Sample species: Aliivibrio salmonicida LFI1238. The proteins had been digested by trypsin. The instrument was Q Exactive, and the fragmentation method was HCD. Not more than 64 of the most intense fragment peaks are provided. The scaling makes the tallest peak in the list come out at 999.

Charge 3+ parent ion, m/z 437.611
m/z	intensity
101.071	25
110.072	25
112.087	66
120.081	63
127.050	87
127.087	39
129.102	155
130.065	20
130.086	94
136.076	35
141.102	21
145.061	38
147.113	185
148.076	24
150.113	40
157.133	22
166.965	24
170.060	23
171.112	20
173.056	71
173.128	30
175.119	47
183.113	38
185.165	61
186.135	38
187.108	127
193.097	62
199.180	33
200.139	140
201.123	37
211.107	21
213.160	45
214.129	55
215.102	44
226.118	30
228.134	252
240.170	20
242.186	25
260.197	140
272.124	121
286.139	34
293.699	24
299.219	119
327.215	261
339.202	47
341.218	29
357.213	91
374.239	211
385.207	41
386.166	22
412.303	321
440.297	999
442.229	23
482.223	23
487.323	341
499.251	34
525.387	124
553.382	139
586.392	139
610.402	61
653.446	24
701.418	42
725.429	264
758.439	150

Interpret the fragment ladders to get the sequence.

The precursor at m/z 437.611, charge 3+, has a neutral mass of 1309.811 Da.

The y ions, taken from the C-terminus, build up from water plus a proton (19.018):
y1 147.113: +128.095 = K
y2 260.197: +113.084 = L/I
y3 374.239: +114.042 = N
y4 487.323: +113.084 = L/I
y5 586.392: +99.069 = V
y6 701.418: +115.026 = D
y7 758.439: +57.021 = G
Spacing between the final y ion and MH+: 552.38 = a gap that this step does not resolve

Stepping through the b ions from the N-terminus, beginning from a proton (1.007):
b1 214.129: +213.122 = R with the terminal +57.02
b2 327.215: +113.086 = L/I
b3 440.297: +113.082 = L/I
b4 553.382: +113.085 = L/I
b5 610.402: +57.020 = G
b6 725.429: +115.027 = D

The assignment is (cam)-RLLIGDVINIK, and calculation gives its mass as 1309.808 Da. The ladders do not distinguish L from I.

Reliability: fairly high
Identified fragments:
* 147.113 = y1
* 260.197 = y2
* 374.239 = y3
* 487.323 = y4
* 586.392 = y5
* 293.699 = y5(2+)
* 701.418 = y6
* 758.439 = y7
* 214.129 = b1
* 327.215 = b2
* 440.297 = b3
* 553.382 = b4
* 610.402 = b5
* 725.429 = b6
* 129.102 = y1-H2O
* 130.086 = y1-NH3
* 242.186 = y2-H2O
* 357.213 = y3-NH3
* 186.135 = a1
* 299.219 = a2
* 412.303 = a3
* 525.387 = a4
* 145.061 = internal GD-CO
* 171.112 = internal IG
* 173.056 = internal GD
* 185.165 = internal VI-CO
* 187.108 = internal DV-CO
* 200.139 = internal IN-CO
* 213.160 = internal VI
* 215.102 = internal DV
* 228.134 = internal IN
* 272.124 = internal GDV
* 286.139 = internal IGD
* 341.218 = internal INI
* 385.207 = internal IGDV
* 442.229 = internal DVIN
* 112.087 = imm R-NH3